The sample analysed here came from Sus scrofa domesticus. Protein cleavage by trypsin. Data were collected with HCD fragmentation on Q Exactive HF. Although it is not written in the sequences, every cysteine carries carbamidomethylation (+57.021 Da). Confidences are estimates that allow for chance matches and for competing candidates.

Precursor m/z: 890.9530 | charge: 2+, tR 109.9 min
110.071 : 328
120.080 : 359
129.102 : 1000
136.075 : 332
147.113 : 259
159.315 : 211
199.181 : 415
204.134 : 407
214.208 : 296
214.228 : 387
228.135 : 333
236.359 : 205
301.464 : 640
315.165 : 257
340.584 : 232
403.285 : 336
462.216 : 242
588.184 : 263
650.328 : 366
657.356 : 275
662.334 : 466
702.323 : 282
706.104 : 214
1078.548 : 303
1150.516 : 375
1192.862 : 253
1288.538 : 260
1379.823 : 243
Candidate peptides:
  KLQDFASTVESLEEGK (0.90)
Modified residues: none; Calculated monoisotopic mass: 1779.8891 Da; Intensity explained: 31%; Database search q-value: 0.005
Ion assignments: 120.080 -> immonium F | 129.102 -> y1-H2O+ | 147.113 -> y1+ | 204.134 -> y2+ | 315.165 -> y3-H2O+ | 462.216 -> y4+ | 662.334 -> y6+